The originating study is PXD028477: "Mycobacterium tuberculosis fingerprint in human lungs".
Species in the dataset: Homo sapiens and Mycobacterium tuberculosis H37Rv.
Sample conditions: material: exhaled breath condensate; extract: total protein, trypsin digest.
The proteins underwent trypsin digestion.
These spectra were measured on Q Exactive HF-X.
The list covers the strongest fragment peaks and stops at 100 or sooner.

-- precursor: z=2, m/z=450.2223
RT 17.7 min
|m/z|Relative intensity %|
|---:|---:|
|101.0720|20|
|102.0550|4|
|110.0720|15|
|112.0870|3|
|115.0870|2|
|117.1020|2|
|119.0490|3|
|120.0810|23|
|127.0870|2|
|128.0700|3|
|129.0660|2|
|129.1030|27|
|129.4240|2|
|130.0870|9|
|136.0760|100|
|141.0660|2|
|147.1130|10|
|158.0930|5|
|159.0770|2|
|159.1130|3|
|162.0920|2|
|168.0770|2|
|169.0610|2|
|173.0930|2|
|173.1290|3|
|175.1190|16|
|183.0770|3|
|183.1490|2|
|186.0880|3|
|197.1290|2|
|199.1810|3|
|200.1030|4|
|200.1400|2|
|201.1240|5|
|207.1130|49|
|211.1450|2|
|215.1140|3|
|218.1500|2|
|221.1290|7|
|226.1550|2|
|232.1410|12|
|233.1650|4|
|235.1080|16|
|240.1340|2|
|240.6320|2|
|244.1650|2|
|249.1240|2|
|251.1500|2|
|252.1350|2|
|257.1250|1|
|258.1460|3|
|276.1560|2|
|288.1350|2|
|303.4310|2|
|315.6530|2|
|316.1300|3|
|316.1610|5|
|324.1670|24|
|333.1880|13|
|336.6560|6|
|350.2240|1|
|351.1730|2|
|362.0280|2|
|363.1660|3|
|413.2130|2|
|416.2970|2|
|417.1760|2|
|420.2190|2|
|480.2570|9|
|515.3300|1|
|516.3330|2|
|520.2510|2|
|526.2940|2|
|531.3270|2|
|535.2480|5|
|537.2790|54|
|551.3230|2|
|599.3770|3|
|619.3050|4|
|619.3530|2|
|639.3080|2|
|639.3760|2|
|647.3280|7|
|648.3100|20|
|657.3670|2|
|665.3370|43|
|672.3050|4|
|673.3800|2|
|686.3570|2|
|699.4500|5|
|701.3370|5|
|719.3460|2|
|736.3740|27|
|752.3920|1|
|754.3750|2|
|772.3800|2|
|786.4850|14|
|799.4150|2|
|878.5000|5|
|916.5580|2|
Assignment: YAQGFTGR, probability 99%
PTMs: none
Formula: C40H58N12O12
Monoisotopic mass: 898.4297 Da
Error: +0.4 ppm
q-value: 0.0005
Observed mass: 898.430 Da
Residues whose order the peaks leave open: none
Marked peaks:
175.1190  y1
232.1410  y2
333.1880  y3
480.2570  y4
240.6320  y4^2
537.2790  y5
665.3370  y6
736.3740  y7
235.1080  b2
363.1660  b3
158.0930  y1-NH3
215.1140  y2-NH3
316.1610  y3-NH3
520.2510  y5-NH3
647.3280  y6-H2O
648.3100  y6-NH3
324.1670  y6-H2O^2
719.3460  y7-NH3
207.1130  a2
141.0660  int. TG-H2O
159.0770  int. TG
186.0880  int. QG
200.1030  int. AQ
221.1290  int. FT-CO
249.1240  int. FT
257.1250  int. AQG
101.0720  immonium Q
112.0870  immonium R-NH3
120.0810  immonium F
136.0760  immonium Y